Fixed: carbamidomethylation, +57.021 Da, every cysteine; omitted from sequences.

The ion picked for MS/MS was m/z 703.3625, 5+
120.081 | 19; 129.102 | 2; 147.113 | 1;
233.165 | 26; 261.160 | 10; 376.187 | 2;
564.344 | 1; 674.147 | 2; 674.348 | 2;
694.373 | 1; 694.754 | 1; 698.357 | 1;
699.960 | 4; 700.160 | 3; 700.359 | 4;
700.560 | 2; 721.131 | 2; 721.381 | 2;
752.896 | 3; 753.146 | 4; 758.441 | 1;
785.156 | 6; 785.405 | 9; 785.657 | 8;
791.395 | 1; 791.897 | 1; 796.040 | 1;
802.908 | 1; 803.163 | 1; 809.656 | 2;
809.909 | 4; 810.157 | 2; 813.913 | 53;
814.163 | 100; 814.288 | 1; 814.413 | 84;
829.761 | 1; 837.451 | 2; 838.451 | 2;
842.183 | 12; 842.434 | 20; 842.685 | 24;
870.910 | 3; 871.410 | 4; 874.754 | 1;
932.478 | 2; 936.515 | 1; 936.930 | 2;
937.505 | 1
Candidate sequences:
1) FLDEQAIDREHERDVFQQEIQKLEQQLK | toss-up, 60%
Assigned peaks: imm F = 120.081 | y1-H2O = 129.102 | y1 = 147.113 | a2 = 233.165 | b2 = 261.160 | b3 = 376.187 | y9^2 = 564.344 | p-NH3^5 = 699.960 | p-NH3^5 M+1 = 700.160 | p-NH3^5 M+2 = 700.359 | p-NH3^5 M+3 = 700.560 | y6 = 758.441 | b19^3 = 796.040 | y15^2 = 937.505

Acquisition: The sample under study is from Homo sapiens. The protein sample was treated with trypsin for digestion. The technique used to fragment the peptides was HCD.